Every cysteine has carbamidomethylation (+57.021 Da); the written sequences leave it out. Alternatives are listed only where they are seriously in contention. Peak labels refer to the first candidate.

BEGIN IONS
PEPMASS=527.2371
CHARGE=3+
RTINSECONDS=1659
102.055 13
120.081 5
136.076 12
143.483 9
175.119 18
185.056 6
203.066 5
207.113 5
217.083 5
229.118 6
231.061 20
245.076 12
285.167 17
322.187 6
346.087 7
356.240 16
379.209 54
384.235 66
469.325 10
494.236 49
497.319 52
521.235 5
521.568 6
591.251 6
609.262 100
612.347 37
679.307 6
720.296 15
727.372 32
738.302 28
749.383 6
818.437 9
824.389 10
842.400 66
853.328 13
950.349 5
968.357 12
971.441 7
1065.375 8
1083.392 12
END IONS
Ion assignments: 102.055 imm. E, 120.081 imm. F, 175.119 y1, 203.066 DD-CO internal, 217.083 DE-CO internal, 229.118 LD internal, 231.061 DD internal, 245.076 DE internal, 285.167 b2, 322.187 y2, 346.087 DDD internal, 356.240 a3, 379.209 y3, 384.235 b3, 469.325 a4, 494.236 y4, 497.319 b4, 521.235 p-H2O+++, 521.568 p-H2O+++ 13C, 591.251 y5-H2O, 609.262 y5, 612.347 b5, 720.296 y6-H2O, 727.372 b6, 738.302 y6, 824.389 b7-H2O, 842.400 b7, 853.328 y7, 950.349 y8-H2O, 968.357 y8, 971.441 b8, 1065.375 y9-H2O, 1083.392 y9
Putative peptide: RQVLDDDEDDGFR
Certainty: 0.99
PTMs: none
Elemental formula: C64H98N20O27
Bond coverage: 11 of 12
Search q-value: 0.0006
Species: Caenorhabditis elegans
Precursor neutral mass: 1578.689 Da
Residues whose order the peaks leave open: R1-Q2

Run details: Source organism: Caenorhabditis elegans. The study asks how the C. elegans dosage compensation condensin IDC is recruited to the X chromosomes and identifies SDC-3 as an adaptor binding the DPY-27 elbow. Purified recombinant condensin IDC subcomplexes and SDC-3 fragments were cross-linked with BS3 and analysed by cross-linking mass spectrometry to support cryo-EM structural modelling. The peptides result from digestion with trypsin. The mass spectrometer was Orbitrap Ascend.